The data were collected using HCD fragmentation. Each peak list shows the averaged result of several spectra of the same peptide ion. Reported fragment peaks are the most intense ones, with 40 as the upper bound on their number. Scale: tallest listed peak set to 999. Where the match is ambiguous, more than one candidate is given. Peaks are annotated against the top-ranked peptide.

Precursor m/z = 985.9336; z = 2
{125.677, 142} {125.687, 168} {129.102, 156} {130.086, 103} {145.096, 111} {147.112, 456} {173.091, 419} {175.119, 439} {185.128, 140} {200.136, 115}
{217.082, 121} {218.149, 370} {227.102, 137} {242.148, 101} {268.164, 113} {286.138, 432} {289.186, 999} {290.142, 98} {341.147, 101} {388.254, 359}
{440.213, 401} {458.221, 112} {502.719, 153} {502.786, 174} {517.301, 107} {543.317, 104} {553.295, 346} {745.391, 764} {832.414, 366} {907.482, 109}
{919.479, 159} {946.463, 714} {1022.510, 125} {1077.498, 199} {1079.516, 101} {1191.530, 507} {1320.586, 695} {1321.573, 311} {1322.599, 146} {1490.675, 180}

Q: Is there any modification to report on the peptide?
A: Yes, report phosphorylation on D4.

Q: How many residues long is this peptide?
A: The peptide has 18 residues.

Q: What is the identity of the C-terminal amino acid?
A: Lysine [K].

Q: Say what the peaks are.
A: y1-H2O at 129.102 | y1-NH3 at 130.086 | a2 at 145.096 | y1 at 147.112 | b2 at 173.091 | y2-H2O at 200.136 | y2 at 218.149 | int. PE at 227.102 | int. VAA at 242.148 | b3-H2O at 268.164 | y3 at 289.186 | y4 at 388.254 | y7 at 745.391 | y8 at 832.414 | y9 at 946.463 | y10 at 1077.498 | y12 at 1320.586 | y12 13C at 1321.573

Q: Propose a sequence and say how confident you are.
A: ATID[Phospho]GLENMNSPEMVAAK
Certainty: 99%
Close rivals: none

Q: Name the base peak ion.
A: Identity of m/z 289.186: y3 - the last 3 residues (AAK), charge 1+.

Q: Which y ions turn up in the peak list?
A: y1, y2, y3, y4, y7, y8, y9, y10 and y12.

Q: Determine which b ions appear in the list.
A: b2.

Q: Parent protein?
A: Small ribosomal subunit protein uS5 (rpsE, P0A7W1), residues 139 to 156.